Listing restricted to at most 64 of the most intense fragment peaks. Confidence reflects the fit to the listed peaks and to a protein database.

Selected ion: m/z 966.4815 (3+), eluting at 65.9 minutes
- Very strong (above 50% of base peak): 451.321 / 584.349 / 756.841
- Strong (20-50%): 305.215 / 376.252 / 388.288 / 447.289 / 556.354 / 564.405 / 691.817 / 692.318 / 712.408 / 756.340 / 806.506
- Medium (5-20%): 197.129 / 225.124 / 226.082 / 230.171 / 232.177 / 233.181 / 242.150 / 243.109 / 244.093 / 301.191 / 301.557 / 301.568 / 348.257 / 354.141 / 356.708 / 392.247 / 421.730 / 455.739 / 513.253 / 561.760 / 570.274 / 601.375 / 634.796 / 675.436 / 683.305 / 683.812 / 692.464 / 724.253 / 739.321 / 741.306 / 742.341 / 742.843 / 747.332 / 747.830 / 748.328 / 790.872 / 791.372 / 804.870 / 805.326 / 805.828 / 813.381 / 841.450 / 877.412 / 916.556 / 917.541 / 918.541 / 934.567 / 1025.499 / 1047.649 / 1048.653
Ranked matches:
1. (+304.21)-AAHQES(+79.97)DNENEIQIQNQLK(+304.21): 0.99
Modifications: a TMTpro tag on the N-terminus, phosphorylation on S6 and a TMTpro tag on K19
Formula: C106[13C]14H196N31[15N]4O45P
Mass error: +0.5 ppm
Bond coverage: 12 of 18
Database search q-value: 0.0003
From protein: Zinc finger MYM-type protein 4 (Zmym4, A2A791)
Taxon: Mus musculus
Peak labels:
| m/z | ion |
|---|---|
| 226.082 | internal NE-18 |
| 242.150 | internal IQ |
| 243.109 | internal QN |
| 244.093 | internal NE |
| 305.215 | intact tag |
| 348.257 | a1 |
| 356.708 | b4^2 |
| 376.252 | b1 |
| 447.289 | b2 |
| 451.321 | y1 |
| 455.739 | b6-98^2 |
| 513.253 | b7-98^2 |
| 556.354 | a3 |
| 564.405 | y2 |
| 570.274 | b8-98^2 |
| 584.349 | b3 |
| 634.796 | b9-98^2 |
| 675.436 | y3-17 |
| 691.817 | b10-98^2 |
| 692.318 | b10-98^2 isotope |
| 692.464 | y3 |
| 712.408 | b4 |
| 756.340 | b11-98^2 |
| 805.326 | b11^2 |
| 805.828 | b11^2 isotope |
| 806.506 | y4 |
| 841.450 | b5 |
| 917.541 | y5-17 |
| 934.567 | y5 |
| 1025.499 | b7-98 |
| 1047.649 | y6 |
| 1048.653 | y6 isotope |

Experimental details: Source species: Mus musculus. Enzymatic digestion was performed using trypsin. MS2 spectra: HCD, acquired on Q Exactive HF.